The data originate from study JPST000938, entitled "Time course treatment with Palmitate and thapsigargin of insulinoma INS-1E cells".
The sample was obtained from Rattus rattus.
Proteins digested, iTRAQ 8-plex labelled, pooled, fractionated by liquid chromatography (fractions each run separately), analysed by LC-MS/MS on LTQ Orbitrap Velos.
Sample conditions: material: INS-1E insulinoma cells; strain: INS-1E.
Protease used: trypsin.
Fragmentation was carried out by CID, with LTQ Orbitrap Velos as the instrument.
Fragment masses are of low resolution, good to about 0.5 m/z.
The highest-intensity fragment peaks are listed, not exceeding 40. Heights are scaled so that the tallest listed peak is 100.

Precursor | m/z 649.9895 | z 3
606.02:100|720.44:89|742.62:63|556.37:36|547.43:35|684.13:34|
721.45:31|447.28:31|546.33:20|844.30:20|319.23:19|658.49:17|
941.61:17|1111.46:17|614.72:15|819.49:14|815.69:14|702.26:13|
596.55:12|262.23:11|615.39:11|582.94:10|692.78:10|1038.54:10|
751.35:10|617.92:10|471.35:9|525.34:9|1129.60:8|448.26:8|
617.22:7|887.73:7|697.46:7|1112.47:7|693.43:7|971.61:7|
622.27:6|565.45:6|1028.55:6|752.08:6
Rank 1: [+304.2054]-GYATDESTVSSVQGSR [99%]
Mods: an iTRAQ 8-plex tag on the N-terminus
Elemental formula: C73[13C]7H130N23[15N]O32
Calculated mass: 1946.9488 Da
Error: -1.1 ppm
Share of listed intensity explained: 75%
Cleavages seen: 12 of 15
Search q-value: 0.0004
Precursor neutral mass: 1946.947 Da
Residues whose order the peaks leave open: G1-Y2, A3-T4, D5-E6
Peak annotations: y2 +SR at 262.23 | y3 +G at 319.23 | y4 +Q at 447.28 | y5 +V at 546.33 | y7 +SS at 720.44 | y8 +V at 819.49 | b2 +[+304.2054]-GY at 525.34 | b4 +AT at 697.46 | b6 +DE at 941.61 | b6²⁺ at 471.35 | b7 +S at 1028.55 | b8 +T at 1129.60 | b8²⁺ at 565.45 | b9²⁺ +V at 614.72 | b10²⁺ +S at 658.49 | b11²⁺ +S at 702.26 | b12²⁺ +V at 751.35 | b13²⁺ +Q at 815.69 | b14²⁺ +G at 844.30 | b15²⁺ +S at 887.73 | b8-H2O²⁺ at 556.37 | b9-H2O²⁺ at 606.02 | b12-H2O²⁺ at 742.62 | y4 isotope at 448.26 | y7 isotope at 721.45